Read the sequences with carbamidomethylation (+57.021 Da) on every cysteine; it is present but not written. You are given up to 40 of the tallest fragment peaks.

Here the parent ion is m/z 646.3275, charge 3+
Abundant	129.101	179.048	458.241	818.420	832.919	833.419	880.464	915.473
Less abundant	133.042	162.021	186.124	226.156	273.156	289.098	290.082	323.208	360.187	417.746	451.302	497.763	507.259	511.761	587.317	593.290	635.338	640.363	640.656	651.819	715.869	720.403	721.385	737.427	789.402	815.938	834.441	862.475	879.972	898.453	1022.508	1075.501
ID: SGKSFKAGVCPPKKSAQC
How sure: very high, 99%
Could also be: none
Modified residues: only the fixed ones
Chemical formula: C82H137N25O25S2
Monoisotopic mass: 1935.9659 Da
Precursor error: -2.7 ppm
Explained intensity: 67%
Backbone bonds with an ion: 9 of 17
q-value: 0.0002
Source protein: Antileukoproteinase (SLPI, P03973)
Protein's organism: Homo sapiens
Observed mass: 1935.961 Da
Peak assignments: 179.048 -> y1 +C; 818.420 -> y7; 915.473 -> y8 +P; 458.241 -> y8^2+; 1075.501 -> y9 +C; 651.819 -> y12^2+ +AGV; 715.869 -> y13^2+ +K; 789.402 -> y14^2+ +F; 832.919 -> y15^2+ +S; 273.156 -> b3 +SGK; 360.187 -> b4 +S; 507.259 -> b5 +F; 862.475 -> b9; 1022.508 -> b10 +C; 511.761 -> b10^2+; 815.938 -> b16^2+; 879.972 -> b17^2+ +Q; 289.098 -> y2-H2O; 290.082 -> y2-NH3; 898.453 -> y8-NH3; 640.656 -> parent-NH3^3+; 186.124 -> internal GK; 226.156 -> internal PK; 323.208 -> internal PPK; 451.302 -> internal PPKK; 133.042 -> C(cam) immonium; 833.419 -> y15^2+ 13C

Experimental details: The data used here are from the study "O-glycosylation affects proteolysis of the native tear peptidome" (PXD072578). The sample analysed here came from Homo sapiens. Sample details: material: tear fluid; extract: endogenous peptides (10 kDa filtrate). Proteolytic digestion was not part of the sample preparation. Setup: Orbitrap Eclipse, HCD.